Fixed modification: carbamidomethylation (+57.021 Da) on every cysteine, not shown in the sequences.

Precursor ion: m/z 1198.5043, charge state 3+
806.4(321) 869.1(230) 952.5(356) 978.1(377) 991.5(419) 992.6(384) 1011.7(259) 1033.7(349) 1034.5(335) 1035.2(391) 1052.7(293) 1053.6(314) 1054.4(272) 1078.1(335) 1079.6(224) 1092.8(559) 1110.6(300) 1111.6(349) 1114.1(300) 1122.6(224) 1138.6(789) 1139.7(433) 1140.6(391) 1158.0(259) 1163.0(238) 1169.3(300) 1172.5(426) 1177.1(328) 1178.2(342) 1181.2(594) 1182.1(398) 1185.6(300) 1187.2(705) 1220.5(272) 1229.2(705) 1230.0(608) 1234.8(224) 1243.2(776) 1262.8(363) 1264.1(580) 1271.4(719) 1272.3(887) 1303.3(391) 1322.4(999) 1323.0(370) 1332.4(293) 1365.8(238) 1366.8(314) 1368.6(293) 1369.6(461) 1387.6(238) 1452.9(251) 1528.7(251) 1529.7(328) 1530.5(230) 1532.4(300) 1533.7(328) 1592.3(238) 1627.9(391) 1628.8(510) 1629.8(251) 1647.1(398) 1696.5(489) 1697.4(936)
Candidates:
1. M(ox)EGPTCM(ox)ITGPCCPNDIDFNIFGQDGTTEVGK: 90%
Chemical formula: C148H229N39O55S5
Intensity explained: 19%
Neutral mass: 3592.491 Da
Order taken from the database: M1-I8, P11-C12, C13-I17, D18-F19, N20-I21, G23-Q24, D25-K32
Explained peaks: y8 at 806.4, b8 at 952.5, y10 at 991.5, b9 at 1053.6, b10 at 1110.6, y20 2+ at 1114.1, y11 at 1138.6, y11 M+1 at 1139.7, b20-H2O 2+ at 1163.0, y23 2+ at 1271.4, y13 at 1365.8, y15 at 1627.9

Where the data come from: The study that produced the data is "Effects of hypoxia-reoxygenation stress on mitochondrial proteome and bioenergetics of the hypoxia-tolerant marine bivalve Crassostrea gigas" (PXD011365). The sample originates from Magallana gigas. Sample conditions: material: gill mitochondria; extract: phosphoprotein-enriched mitochondrial proteins. Peptides were generated by digestion with trypsin. MS2 resolution: low (0.5 m/z tolerance).